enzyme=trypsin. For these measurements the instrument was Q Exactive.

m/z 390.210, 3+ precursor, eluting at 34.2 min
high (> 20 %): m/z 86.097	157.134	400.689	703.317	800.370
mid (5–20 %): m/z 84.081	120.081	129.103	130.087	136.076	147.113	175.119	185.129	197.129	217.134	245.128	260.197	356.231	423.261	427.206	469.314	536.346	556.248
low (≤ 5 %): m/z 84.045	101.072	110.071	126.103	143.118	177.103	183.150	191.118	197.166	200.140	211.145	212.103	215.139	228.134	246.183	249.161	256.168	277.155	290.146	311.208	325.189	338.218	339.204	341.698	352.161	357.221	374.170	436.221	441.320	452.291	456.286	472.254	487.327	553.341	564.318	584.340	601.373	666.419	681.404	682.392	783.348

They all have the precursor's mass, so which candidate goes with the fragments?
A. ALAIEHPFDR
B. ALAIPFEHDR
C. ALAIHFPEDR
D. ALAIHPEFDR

ALAIPFEHDR, listed as B. Totals of matched b and y ions: 6 for A, 10 for B, 6 for C and 6 for D.

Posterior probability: 99%
Peak labels: 84.045 (immonium E-H2O) | 86.097 (immonium L/I) | 110.071 (immonium H) | 120.081 (immonium F) | 157.134 (a2) | 175.119 (y1) | 183.150 (internal-IP-CO) | 185.129 (b2) | 211.145 (internal-IP) | 217.134 (internal-PF-CO) | 245.128 (internal-PF) | 256.168 (b3) | 290.146 (y2) | 352.161 (y5 2+) | 374.170 (internal-PFE) | 400.689 (y6 2+) | 427.206 (y3) | 556.248 (y4) | 703.317 (y5) | 783.348 (y6-NH3) | 800.370 (y6)